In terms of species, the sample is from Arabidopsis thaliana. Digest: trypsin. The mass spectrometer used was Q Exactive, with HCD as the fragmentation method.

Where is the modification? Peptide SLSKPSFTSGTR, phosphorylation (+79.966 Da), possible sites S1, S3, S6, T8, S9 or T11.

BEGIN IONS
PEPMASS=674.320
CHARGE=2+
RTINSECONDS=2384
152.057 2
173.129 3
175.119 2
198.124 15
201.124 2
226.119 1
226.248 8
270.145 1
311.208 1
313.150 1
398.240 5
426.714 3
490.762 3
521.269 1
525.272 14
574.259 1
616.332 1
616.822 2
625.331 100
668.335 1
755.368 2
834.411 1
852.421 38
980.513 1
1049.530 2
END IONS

Site assignment: S3 (SLS(ph)KPSFTSGTR). Compatible with b2 at 201.124 and y10^2 at 574.259: S3. Not compatible: S1. y8^2 at 426.714, y9^2 at 490.762 and y8 at 852.421 can be matched with the modification on S3, but not with it on S6. Localization to S3 is in line with y8^2 at 426.714, y9^2 at 490.762 and y8 at 852.421; localization to T8 is not.

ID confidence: secure, 99%
Annotation:
m/z 625.331: precursor-98^2
m/z 852.421: y8
m/z 525.272: y10-98^2
m/z 398.240: b4-98
m/z 173.129: a2
m/z 426.714: y8^2
m/z 490.762: y9^2
m/z 755.368: y7
m/z 201.124: b2
m/z 1049.530: y10-98
m/z 175.119: y1
m/z 668.335: y6
m/z 270.145: b3-98
m/z 574.259: y10^2
m/z 980.513: y9
m/z 521.269: y5
m/z 834.411: y8-18